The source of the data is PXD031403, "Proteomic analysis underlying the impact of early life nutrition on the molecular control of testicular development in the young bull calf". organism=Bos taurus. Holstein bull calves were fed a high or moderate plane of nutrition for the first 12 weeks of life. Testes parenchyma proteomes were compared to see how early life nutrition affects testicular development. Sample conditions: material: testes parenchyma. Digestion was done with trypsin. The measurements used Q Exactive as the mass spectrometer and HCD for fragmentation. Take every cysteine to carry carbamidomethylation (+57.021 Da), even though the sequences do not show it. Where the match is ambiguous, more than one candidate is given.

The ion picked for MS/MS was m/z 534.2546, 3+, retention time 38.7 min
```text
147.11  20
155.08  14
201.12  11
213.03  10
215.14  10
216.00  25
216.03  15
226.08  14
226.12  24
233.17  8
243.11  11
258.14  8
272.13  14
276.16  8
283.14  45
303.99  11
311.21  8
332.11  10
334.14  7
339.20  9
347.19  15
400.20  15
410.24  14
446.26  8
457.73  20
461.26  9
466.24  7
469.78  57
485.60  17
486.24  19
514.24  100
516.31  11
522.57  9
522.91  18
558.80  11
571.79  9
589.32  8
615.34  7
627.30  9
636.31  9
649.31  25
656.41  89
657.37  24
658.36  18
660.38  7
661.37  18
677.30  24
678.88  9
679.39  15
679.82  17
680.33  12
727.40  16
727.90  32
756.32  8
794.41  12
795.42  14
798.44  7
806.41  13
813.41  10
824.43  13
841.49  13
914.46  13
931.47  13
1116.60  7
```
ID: NQSEDLTSHLEAEK 99%
Monoisotopic mass: 1599.7376 Da; Precursor error: +2.7 ppm; From protein: Golgin A4 (GOLGA4, A0A3Q1N365); Position in protein: 633-646; Protein's organism: Bos taurus; Precursor neutral mass: 1599.742 Da; Order not fixed by the main ion series: N1-Q2, D5-L6, S8-H9, L10-E11
Peaks accounted for:
147.11 → y1
226.08 → b2-NH3
243.11 → b2
258.14 → y2-H2O
276.16 → y2
347.19 → y3
457.73 → y8++
571.79 → y10++
589.32 → y5
627.30 → y11-H2O++
636.31 → y11++
679.82 → y12++
813.41 → y7
914.46 → y8
Probably co-isolated: RDQNYPGAIAIHHPNVAEK (4+), giving b2 272.13, b3 400.20, y4 446.26, b4 514.24, b5 677.30, y7 794.41, y8 931.47